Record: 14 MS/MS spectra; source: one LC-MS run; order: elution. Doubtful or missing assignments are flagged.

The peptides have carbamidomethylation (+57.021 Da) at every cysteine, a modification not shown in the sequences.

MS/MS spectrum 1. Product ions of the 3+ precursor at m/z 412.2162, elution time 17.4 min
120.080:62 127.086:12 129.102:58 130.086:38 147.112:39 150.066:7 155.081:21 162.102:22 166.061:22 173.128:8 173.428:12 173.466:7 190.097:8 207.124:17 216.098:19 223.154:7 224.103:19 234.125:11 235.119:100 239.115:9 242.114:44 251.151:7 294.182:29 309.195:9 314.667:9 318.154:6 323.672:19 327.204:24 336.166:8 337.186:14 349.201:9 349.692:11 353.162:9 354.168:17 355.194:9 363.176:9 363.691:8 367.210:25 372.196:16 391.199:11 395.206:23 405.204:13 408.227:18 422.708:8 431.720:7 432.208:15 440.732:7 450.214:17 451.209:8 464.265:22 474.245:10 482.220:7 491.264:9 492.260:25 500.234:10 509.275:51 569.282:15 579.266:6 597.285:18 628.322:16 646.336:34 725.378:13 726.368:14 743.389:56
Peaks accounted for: 147.11: y1 +K; 294.18: y2 +F; 408.23: y3 +N; 509.28: y4 +T; 646.34: y5 +H; 323.67: y5^2; 743.39: y6 +P; 372.20: y6^2; 440.73: y7^2 +H; 155.08: b2 +PG; 242.11: b3 +S; 355.19: b4 +I; 492.26: b5 +H; 726.37: b7 +PH; 363.69: b7^2; 129.10: y1-18; 130.09: y1-17; 391.20: y3-17; 491.26: y4-18; 628.32: y5-18; 314.67: y5-18^2; 725.38: y6-18; 431.72: y7-18^2; 432.21: y7-17^2; 224.10: b3-18; 337.19: b4-18; 474.25: b5-18; 405.20: b8-18^2; 127.09: a2; 327.20: a4; 464.27: a5; 207.12: int(HP-28); 216.10: int(TN); 235.12: int(HP); 239.12: int(HT); 251.15: int(IH); 336.17: int(PHT); 353.16: int(HTN); 395.21: int(GSIH); 450.21: int(PHTN); 597.29: int(PHTNF); 120.08: F immonium
Top candidate: PGSIHPHTNFK
Assignment confidence: 0.99
Modified residues: none
Formula: C56H83N17O15
Mass error: +1.1 ppm
Matched intensity: 80%
Order not fixed by the main ion series: P1-G2

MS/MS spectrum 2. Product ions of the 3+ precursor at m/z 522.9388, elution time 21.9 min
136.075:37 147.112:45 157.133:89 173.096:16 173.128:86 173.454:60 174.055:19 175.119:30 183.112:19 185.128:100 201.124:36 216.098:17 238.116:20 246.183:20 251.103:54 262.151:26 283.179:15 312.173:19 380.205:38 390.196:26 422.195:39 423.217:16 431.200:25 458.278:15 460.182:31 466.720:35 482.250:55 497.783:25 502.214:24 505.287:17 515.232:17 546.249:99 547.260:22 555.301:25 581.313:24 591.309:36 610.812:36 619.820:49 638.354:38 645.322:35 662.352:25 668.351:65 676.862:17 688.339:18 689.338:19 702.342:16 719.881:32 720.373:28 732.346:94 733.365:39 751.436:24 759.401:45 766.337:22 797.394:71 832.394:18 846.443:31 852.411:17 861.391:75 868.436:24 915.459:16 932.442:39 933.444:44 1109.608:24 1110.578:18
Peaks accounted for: 147.11: y1 +K; 423.22: y3 +FE; 638.35: y5 +SK; 751.44: y6 +I; 497.78: y8^2 +DK; 555.30: y9^2 +N[+0.9840]; 619.82: y10^2 +E; 719.88: y12^2 +SL; 216.10: b3 +GAS; 610.81: y10-18^2; 702.34: b13-17^2
Top candidate: GASLEN[+0.9840]DKISKFEK
Assignment confidence: 0.90
Modified residues: deamidation on N6
Formula: C68H111N17O25
Mass error: +0.6 ppm
Matched intensity: 14%
Order not fixed by the main ion series: G1-A2, D7-K8, S10-K11, F12-E13

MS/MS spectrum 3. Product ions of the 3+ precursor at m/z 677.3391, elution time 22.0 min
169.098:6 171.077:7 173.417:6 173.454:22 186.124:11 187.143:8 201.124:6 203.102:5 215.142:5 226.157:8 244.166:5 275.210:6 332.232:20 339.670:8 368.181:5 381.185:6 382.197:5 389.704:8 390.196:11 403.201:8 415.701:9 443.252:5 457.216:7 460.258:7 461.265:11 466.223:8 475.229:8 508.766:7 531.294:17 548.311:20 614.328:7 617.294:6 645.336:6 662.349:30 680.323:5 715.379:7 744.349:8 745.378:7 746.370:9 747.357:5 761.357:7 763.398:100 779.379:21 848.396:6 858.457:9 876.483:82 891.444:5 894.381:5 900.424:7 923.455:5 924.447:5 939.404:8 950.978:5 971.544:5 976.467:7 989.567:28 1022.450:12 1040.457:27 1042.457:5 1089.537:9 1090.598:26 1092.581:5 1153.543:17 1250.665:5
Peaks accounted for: 275.21: y2 +KK; 332.23: y3 +G; 461.27: y4 +E; 548.31: y5 +S; 662.35: y6 +N; 763.40: y7 +T; 382.20: y7^2; 876.48: y8 +L; 989.57: y9 +L; 1090.60: y10 +T; 1250.67: y11 +C; 950.98: y17^2; 226.16: b2 +KP; 460.26: b4 +AY; 531.29: b5 +A; 339.67: b6^2 +M[+15.9949]; 779.38: b7 +T; 390.20: b7^2; 939.40: b8 +C; 1040.46: b9 +T; 1153.54: b10 +L; 745.38: y7-18; 746.37: y7-17; 971.54: y9-18; 614.33: b6-64; 715.38: b7-64; 761.36: b7-18; 381.19: b7-18^2; 1022.45: b9-18; 1089.54: b10-64; 169.10: int(PA); 186.12: int(GK); 187.14: int(TL-28); 215.14: int(TL); 403.20: int(PAYA)
Top candidate: KPAYAM[+15.9949]TCTLLTNSEGKK via the M+1 peak
Assignment confidence: 0.90
Modified residues: oxidation on M6
Formula: C86H145N23O29S2
Matched intensity: 74%
Order not fixed by the main ion series: A3-Y4

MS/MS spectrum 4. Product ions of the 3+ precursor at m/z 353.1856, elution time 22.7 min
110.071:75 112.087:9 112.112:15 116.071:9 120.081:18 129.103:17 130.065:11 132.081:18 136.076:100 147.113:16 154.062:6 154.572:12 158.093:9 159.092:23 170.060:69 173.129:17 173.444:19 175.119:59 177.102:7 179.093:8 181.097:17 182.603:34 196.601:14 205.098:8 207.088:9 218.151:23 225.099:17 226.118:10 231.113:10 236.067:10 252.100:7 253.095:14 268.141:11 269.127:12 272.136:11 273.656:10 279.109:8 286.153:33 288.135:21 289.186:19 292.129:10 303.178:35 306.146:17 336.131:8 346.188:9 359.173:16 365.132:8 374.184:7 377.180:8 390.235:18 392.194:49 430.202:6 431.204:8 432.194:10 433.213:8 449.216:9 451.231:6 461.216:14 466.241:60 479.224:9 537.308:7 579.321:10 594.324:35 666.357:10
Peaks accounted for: 175.12: y1 +R; 303.18: y2 +Q; 466.24: y3 +Y; 579.32: y4 +L; 666.36: y5 +S; 392.19: b3 +[+26.0157]-LDH; 196.60: b3^2; 479.22: b4 +S; 158.09: y1-17; 286.15: y2-17; 449.22: y3-17; 374.18: b3-18; 461.22: b4-18; 231.11: b4-18^2; 433.21: b7-18^2; 112.11: a1; 451.23: a4; 207.09: int(HS-18); 225.10: int(HS); 253.10: int(DH); 292.13: int(YQ); 110.07: H immonium; 112.09: R-17 immonium; 136.08: Y immonium
Top candidate: [+26.0157]-LDHSLYQR
Assignment confidence: 0.80

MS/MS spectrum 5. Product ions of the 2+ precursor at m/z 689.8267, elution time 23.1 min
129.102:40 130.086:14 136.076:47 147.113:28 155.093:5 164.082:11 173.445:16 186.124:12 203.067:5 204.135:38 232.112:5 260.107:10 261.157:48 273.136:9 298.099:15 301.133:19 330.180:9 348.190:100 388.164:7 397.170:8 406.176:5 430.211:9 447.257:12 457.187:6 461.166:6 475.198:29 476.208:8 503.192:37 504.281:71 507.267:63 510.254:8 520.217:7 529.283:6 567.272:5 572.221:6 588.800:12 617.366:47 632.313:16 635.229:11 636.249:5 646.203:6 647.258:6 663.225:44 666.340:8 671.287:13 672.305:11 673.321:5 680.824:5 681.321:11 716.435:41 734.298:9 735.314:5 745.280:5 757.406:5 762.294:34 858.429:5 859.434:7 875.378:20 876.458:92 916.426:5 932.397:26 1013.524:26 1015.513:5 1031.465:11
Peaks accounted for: 147.11: y1 +K; 204.14: y2 +G; 261.16: y3 +G; 348.19: y4 +S; 447.26: y5 +V; 504.28: y6 +G; 617.37: y7 +I; 716.44: y8 +V; 876.46: y9 +C; 1013.52: y10 +H; 507.27: y10^2; 588.80: y11^2 +Y; 632.31: y12^2 +S; 203.07: b2 +N[+0.9840]S; 503.19: b4 +YH; 663.23: b5 +C; 762.29: b6 +V; 875.38: b7 +I; 932.40: b8 +G; 1031.47: b9 +V; 129.10: y1-18; 130.09: y1-17; 186.12: y2-18; 330.18: y4-18; 859.43: y9-17; 646.20: b5-17; 475.20: a4; 635.23: a5; 734.30: a6; 680.82: parent-18^2; 681.32: parent-17^2; 232.11: int(CV-28); 260.11: int(CV); 273.14: int(YH-28); 298.10: int(HC); 301.13: int(YH); 388.16: int(SYH); 397.17: int(HCV); 430.21: int(CVIG); 461.17: int(YHC); 510.25: int(HCVI); 136.08: Y immonium
Top candidate: N[+0.9840]SYHCVIGVSGGK
Assignment confidence: 0.99
Modified residues: deamidation on N1
Formula: C58H91N17O20S
Mass error: +3.0 ppm
Matched intensity: 88%
Order not fixed by the main ion series: none

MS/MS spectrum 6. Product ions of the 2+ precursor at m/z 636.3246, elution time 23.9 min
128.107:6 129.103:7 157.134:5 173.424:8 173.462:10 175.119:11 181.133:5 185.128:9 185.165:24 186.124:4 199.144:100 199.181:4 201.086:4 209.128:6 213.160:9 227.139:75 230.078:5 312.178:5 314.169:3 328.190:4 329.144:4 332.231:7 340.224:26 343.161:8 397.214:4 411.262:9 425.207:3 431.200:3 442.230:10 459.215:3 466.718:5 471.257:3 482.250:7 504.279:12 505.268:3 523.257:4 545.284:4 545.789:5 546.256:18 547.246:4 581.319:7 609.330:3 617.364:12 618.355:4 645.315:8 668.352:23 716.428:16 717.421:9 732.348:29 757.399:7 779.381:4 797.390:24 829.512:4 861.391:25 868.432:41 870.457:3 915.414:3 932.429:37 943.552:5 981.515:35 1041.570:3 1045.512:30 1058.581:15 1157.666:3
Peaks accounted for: 175.12: y1 +R; 312.18: y2 +H; 459.22: y3 +M[+15.9949]; 645.32: y5 +VS; 732.35: y6 +S; 861.39: y7 +E; 431.20: y7^2; 932.43: y8 +A; 466.72: y8^2; 1045.51: y9 +L; 523.26: y9^2; 227.14: b2 +[+42.0106]-AI; 340.22: b3 +L; 411.26: b4 +A; 482.25: y4-64; 581.32: y5-64; 668.35: y6-64; 797.39: y7-64; 868.43: y8-64; 981.52: y9-64; 209.13: b2-18; 609.33: b6-18; 199.14: a2; 157.13: int(LA-28); 185.13: int(LA); 201.09: int(AE); 314.17: int(LAE)
Top candidate: [+42.0106]-AILAESVSM[+15.9949]HR
Assignment confidence: 0.80

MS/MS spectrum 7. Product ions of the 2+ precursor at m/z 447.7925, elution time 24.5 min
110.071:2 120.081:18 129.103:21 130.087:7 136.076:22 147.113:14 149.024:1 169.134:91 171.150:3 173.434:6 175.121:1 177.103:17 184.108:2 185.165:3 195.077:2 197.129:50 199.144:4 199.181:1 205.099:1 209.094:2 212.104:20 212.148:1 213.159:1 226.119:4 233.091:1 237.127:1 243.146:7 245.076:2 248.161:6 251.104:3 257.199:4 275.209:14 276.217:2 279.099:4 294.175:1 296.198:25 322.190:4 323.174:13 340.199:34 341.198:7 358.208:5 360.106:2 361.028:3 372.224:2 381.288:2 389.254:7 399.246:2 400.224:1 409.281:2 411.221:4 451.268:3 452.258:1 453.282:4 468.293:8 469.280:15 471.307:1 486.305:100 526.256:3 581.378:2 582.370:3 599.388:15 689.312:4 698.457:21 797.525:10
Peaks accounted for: 147.11: y1 +K; 275.21: y2 +K; 389.25: y3 +N; 486.31: y4 +P; 599.39: y5 +I; 698.46: y6 +V; 797.53: y7 +V; 197.13: b2 +PV; 296.20: b3 +V; 409.28: b4 +I; 129.10: y1-18; 130.09: y1-17; 257.20: y2-18; 372.22: y3-17; 468.29: y4-18; 469.28: y4-17; 169.13: a2; 381.29: a4; 171.15: int(VV-28); 184.11: int(PN-28); 185.17: int(VI-28); 199.14: int(VV); 212.10: int(PN); 213.16: int(VI); 243.15: int(NK); 340.20: int(PNK); 453.28: int(IPNK)
Top candidate: PVVIPNKK
Assignment confidence: 0.99
Modified residues: none
Formula: C42H75N11O10
Mass error: +0.7 ppm
Matched intensity: 75%
Order not fixed by the main ion series: none

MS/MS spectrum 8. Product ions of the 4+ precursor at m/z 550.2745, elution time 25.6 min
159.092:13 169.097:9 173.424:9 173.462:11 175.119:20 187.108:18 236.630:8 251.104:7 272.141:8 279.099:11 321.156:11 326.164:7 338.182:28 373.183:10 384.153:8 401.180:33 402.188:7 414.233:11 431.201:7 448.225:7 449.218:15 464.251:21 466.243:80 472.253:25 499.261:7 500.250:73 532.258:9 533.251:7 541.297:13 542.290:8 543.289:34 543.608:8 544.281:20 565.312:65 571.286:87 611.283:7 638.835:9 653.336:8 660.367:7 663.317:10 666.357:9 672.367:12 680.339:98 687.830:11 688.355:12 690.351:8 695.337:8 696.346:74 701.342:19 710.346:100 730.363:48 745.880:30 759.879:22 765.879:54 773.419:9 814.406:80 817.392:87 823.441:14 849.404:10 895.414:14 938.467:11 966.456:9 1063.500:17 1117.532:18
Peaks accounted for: 175.12: y1 +R; 338.18: y2 +Y; 466.24: y3 +Q; 565.31: y4 +V; 680.34: y5 +D; 1117.53: y10; 730.36: y12^2 +WR; 765.88: y13^2 +A; 814.41: y14^2 +P; 401.18: b3 +DRE; 500.25: b4 +V; 571.29: b5 +A; 710.35: b13^2; 759.88: b14^2 +V; 817.39: b15^2 +D; 321.16: y2-17; 449.22: y3-17; 663.32: y5-17; 384.15: b3-17; 326.16: b6-17^2; 701.34: b13-18^2; 373.18: a3; 472.25: a4; 543.29: a5; 169.10: int(AP); 187.11: int(SV); 159.09: W immonium
Top candidate: DREVAPAWRPN[-17.0265]GSVDVQYR
Assignment confidence: 0.70

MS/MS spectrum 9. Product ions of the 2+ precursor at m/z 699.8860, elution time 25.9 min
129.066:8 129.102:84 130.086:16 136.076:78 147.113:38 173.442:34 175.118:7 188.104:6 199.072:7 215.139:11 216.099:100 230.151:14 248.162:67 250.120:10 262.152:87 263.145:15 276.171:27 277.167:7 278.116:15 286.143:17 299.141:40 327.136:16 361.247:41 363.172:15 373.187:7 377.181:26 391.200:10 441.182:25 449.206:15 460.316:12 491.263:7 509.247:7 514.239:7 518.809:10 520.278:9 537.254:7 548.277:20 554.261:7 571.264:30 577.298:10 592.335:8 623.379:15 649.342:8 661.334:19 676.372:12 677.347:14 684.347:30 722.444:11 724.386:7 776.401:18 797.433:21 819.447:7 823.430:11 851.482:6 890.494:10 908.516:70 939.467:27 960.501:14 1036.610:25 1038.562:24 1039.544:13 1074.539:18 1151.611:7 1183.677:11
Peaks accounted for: 147.11: y1 +K; 248.16: y2 +T; 361.25: y3 +L; 460.32: y4 +V; 623.38: y5 +Y; 722.44: y6 +V; 851.48: y7 +E; 908.52: y8 +G; 1036.61: y9 +K; 518.81: y9^2; 1183.68: y10 +F; 592.34: y10^2; 216.10: b2 +TN; 363.17: b3 +F; 491.26: b4 +K; 548.28: b5 +G; 776.40: b7 +EV; 939.47: b8 +Y; 1151.61: b10 +VL; 129.10: y1-18; 130.09: y1-17; 230.15: y2-18; 890.49: y8-18; 199.07: b2-17; 188.10: a2; 215.14: int(LT); 276.17: int(FK); 286.14: int(GEV); 449.21: int(GEVY); 136.08: Y immonium
Top candidate: TNFKGEVYVLTK
Assignment confidence: 0.99
Modified residues: none
Formula: C65H103N15O19
Mass error: +1.4 ppm
Matched intensity: 58%
Order not fixed by the main ion series: T1-N2

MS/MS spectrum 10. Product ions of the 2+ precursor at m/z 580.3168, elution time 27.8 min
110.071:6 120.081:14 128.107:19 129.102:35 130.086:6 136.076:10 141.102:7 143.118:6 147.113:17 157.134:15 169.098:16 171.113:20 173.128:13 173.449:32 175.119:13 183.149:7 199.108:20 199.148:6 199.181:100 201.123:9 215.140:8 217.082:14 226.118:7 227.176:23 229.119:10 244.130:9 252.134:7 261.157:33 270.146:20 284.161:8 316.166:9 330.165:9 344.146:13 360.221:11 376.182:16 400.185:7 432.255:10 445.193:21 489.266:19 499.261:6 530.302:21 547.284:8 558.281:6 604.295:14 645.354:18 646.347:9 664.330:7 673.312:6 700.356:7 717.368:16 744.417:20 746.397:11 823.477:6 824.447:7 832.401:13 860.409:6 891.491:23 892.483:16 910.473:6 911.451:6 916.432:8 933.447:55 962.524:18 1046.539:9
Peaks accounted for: 147.11: y1 +K; 261.16: y2 +N; 376.18: y3 +N[+0.9840]; 489.27: y4 +L; 604.30: y5 +D; 717.37: y6 +L; 832.40: y7 +D; 933.45: y8 +T; 1046.54: y9 +I; 227.18: b2 +II; 129.10: y1-18; 130.09: y1-17; 244.13: y2-17; 700.36: y6-17; 916.43: y8-17; 199.18: a2; 330.17: int(ITD); 344.15: int(DLD); 445.19: int(TDLD)
Top candidate: IITDLDLN[+0.9840]NK
Assignment confidence: 0.50
Alternative assignments: LITDLDLN[+0.9840]NK (prob. 0.50)
The sequence fits with Ile and with Leu.

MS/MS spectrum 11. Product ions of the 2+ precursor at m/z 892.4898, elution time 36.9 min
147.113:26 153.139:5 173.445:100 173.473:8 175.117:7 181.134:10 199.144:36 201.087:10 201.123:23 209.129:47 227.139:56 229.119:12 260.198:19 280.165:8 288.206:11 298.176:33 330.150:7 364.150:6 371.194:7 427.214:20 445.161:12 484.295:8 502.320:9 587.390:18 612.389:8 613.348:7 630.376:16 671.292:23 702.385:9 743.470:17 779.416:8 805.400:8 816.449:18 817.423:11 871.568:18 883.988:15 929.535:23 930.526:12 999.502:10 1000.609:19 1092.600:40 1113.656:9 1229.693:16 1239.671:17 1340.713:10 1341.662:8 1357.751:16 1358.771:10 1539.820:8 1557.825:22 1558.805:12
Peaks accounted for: 147.11: y1 +K; 260.20: y2 +L; 502.32: y4 +EL; 630.38: y5 +Q; 743.47: y6 +I; 871.57: y7 +K; 1000.61: y8 +E; 1357.75: y11 +EDI; 1557.83: y13 +AE; 779.42: y13^2; 227.14: b2 +[+42.0106]-LA; 298.18: b3 +A; 427.21: b4 +E; 671.29: b6 +ED; 613.35: y5-17; 1340.71: y11-17; 1539.82: y13-18; 209.13: b2-18; 280.17: b3-18; 199.14: a2; 883.99: parent-17^2; 201.09: int(AE); 201.12: int(DI-28); 229.12: int(DI); 371.19: int(IQE)
Top candidate: [+42.0106]-LAAEEDIEKIQELLK
Assignment confidence: 0.85
Modified residues: acetylation on the N-terminus
Formula: C79H134N18O28
Mass error: +2.0 ppm
Matched intensity: 54%
Order not fixed by the main ion series: L1-A2, E5-D6, E12-L13

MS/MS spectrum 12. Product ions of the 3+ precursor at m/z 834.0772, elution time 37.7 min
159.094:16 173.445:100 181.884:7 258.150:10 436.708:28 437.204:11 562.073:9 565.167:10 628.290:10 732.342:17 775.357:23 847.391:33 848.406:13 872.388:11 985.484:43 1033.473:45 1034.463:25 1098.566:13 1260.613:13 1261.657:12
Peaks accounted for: 732.34: y6; 847.39: y7 +D; 1033.47: y8 +W; 1260.61: y11 +GGI; 775.36: b6; 872.39: b7 +P; 436.71: b7^2; 985.48: b8 +I; 1098.57: b9 +I; 258.15: y2-17; 159.09: W immonium
Top candidate: [+26.0157]-DKWGDFPIIAAGGIWDNDDIQK
Assignment confidence: 0.35

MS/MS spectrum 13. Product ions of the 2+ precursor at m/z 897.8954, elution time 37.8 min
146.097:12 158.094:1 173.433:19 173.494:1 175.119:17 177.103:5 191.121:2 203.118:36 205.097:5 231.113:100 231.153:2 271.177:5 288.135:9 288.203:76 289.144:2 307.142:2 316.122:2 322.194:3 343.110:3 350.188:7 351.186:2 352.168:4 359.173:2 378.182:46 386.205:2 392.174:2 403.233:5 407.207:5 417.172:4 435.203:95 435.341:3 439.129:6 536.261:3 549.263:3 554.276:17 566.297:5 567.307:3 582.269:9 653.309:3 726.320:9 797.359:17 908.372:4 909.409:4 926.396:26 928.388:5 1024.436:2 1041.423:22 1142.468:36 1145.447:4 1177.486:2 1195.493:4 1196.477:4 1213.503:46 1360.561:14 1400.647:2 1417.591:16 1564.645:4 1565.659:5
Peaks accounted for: 175.12: y1 +R; 288.20: y2 +I; 403.23: y3 +D; 566.30: y4 +Y; 726.32: y5 +C; 797.36: y6 +A; 926.40: y7 +E; 1041.42: y8 +D; 1142.47: y9 +T; 1213.50: y10 +A; 1360.56: y11 +F; 1417.59: y12 +G; 1564.65: y13 +F; 231.11: b2 +[+26.0157]-FG; 378.18: b3 +F; 435.20: b4 +G; 582.27: b5 +F; 653.31: b6 +A; 158.09: y1-17; 271.18: y2-17; 386.21: y3-17; 549.26: y4-17; 1195.49: y10-18; 1196.48: y10-17; 146.10: a1; 203.12: a2; 350.19: a3; 407.21: a4; 554.28: a5; 177.10: int(GF-28); 205.10: int(GF); 439.13: int(CYD); 1565.66: y13 13C
Top candidate: [+26.0157]-FGFGFATDEACYDIR
Assignment confidence: 0.90
Modified residues: an acetaldehyde adduct on the N-terminus
Mass error: +2.4 ppm
Matched intensity: 88%
Order not fixed by the main ion series: F1-G2

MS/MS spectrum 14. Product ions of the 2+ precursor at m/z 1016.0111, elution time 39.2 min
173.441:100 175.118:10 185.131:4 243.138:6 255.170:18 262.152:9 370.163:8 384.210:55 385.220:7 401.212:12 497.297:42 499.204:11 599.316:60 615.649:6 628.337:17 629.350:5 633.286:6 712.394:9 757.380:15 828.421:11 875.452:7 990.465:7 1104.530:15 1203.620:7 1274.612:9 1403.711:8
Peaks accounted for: 175.12: y1 +R; 401.21: y3 +PE; 599.32: y5 +PT; 712.39: y6 +I; 875.45: y7 +Y; 1104.53: y9 +DN; 1203.62: y10 +V; 255.17: b2 +[+27.9949]-IL; 384.21: b3 +E; 497.30: b4 +L; 628.34: b5 +M; 757.38: b6 +E; 828.42: b7 +A
Top candidate: [+27.9949]-ILELMEAVDNYIPTPER
Assignment confidence: 0.90
Modified residues: formylation on the N-terminus
Formula: C90H143N21O30S
Mass error: +2.3 ppm
Matched intensity: 60%
Order not fixed by the main ion series: I1-L2, D9-N10, P13-T14, P15-E16

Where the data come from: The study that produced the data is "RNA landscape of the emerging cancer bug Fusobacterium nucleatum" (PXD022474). The origin of the sample is Fusobacterium nucleatum subsp. nucleatum ATCC 23726. Sample conditions: strain: ATCC 23726. Protease: trypsin. Acquired on Orbitrap Fusion with HCD.